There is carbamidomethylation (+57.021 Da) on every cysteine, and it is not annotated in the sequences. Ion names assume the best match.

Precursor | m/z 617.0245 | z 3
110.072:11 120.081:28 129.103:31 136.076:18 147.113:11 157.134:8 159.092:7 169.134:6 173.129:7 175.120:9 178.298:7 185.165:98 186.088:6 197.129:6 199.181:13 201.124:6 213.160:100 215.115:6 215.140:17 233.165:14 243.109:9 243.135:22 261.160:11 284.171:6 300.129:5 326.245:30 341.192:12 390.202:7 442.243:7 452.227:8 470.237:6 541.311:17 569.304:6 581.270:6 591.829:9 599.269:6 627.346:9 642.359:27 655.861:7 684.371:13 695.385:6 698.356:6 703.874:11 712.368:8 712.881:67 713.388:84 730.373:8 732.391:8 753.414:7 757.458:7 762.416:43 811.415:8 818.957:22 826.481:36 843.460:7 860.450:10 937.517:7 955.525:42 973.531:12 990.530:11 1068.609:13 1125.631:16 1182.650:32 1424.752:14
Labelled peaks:
147.11: y1 +K
284.17: y2 +H
341.19: y3 +G
541.31: y5 +SL
642.36: y6 +T
826.48: y8 +LA
955.53: y9 +E
1068.61: y10 +L
1125.63: y11 +G
1182.65: y12 +G
591.83: y12 2+
627.35: y13 2+ +A
655.86: y14 2+ +G
684.37: y15 2+ +G
1424.75: y16 +G
712.88: y16 2+
762.42: y17 2+ +V
818.96: y18 2+ +I
213.16: b2 +IV
326.25: b3 +I
129.10: y1-H2O
695.39: y7-H2O
937.52: y9-H2O
703.87: y16-H2O 2+
753.41: y17-H2O 2+
185.17: a2
173.13: int SL-CO
186.09: int GGA
201.12: int SL
215.14: int LE-CO
243.11: int GGGA
243.14: int LE
110.07: imm H
713.39: y16 2+ 13C
Assignment: IVIVGGGAGGLELATSLGHK, probability 0.99
Calculated mass: 1848.0469 Da; Error: +2.6 ppm; Backbone bonds with an ion: 16 of 19; Measured neutral mass: 1848.052 Da; Residues whose order the peaks leave open: I1-V2, L13-A14, S16-L17

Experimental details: The proteins had been digested by trypsin. Peptides were fragmented with HCD and the spectra were recorded on Orbitrap Fusion Lumos.